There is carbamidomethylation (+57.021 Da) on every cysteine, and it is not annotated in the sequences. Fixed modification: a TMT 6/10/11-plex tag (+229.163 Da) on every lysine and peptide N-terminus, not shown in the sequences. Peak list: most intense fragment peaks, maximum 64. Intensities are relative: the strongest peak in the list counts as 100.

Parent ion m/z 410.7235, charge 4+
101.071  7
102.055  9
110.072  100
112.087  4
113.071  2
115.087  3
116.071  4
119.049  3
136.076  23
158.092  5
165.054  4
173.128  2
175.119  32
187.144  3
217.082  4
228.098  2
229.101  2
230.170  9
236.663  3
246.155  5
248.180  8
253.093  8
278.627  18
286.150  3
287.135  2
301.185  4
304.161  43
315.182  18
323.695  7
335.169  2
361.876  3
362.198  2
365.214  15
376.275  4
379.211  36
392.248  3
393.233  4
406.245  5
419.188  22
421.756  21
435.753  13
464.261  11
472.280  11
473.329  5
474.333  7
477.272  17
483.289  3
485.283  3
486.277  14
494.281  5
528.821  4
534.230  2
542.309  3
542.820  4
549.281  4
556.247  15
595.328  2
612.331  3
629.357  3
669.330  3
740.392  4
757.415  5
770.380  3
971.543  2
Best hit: RNEQLTLHDER
Assignment confidence: almost certain, 99%
Share of listed intensity explained: 68%
Backbone bonds with an ion: 8 of 10
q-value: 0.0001
Protein match: Protein LTV1 homolog (LTV1, Q96GA3)
Position in protein: 252-262
Precursor neutral mass: 1638.865 Da
Peak identities:
- 110.072: immonium H
- 304.161: y2
- 379.211: b4^2
- 175.119: y1
- 419.188: y3
- 315.182: b3^2
- 278.627: y4^2
- 477.272: b6-18^2
- 556.247: y4
- 486.277: b6^2
- 435.753: b5^2
- 102.055: immonium E
- 230.170: cleaved tag
- 253.093: HD internal
- 101.071: immonium Q
- 158.092: y1-17
- 757.415: b4
- 542.820: b7^2
- 740.392: b4-17
- 112.087: immonium R-17
- 612.331: b3-17
- 629.357: b3
- 669.330: y5
- 483.289: b2-17
- 286.150: y2-18
- 770.380: y6
- 335.169: y5^2
- 971.543: b6
- 287.135: y2-17

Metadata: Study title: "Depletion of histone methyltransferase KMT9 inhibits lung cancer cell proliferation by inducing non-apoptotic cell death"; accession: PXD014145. The sample was taken from Homo sapiens. Experimental condition: strain: A549; material: cells; time: 3 days after transfection; medium: DMEM with 10% fetal calf serum; mixed conditions: siControl and siKMT9alpha knock-down, 4 replicates each. The protease used was trypsin. Instrument used: Q Exactive. Fragmentation used: HCD.